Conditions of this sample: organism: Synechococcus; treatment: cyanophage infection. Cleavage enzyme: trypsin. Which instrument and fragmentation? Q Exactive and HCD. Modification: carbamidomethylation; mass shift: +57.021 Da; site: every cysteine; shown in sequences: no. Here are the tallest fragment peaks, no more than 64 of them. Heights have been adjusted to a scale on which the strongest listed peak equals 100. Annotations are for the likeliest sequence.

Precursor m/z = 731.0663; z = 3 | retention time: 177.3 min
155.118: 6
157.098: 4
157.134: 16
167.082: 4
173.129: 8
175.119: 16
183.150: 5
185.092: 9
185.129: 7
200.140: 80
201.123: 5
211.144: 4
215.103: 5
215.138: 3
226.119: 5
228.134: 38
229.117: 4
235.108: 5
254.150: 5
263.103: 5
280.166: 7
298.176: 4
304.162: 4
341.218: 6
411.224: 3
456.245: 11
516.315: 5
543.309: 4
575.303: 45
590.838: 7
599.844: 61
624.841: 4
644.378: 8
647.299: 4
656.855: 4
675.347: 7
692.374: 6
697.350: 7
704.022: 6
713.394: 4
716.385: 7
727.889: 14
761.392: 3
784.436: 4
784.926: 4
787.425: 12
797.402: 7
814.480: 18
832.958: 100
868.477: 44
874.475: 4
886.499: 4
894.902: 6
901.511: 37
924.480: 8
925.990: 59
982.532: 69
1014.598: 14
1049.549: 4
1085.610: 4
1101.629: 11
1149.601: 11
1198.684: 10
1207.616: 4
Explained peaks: -
Call: not identified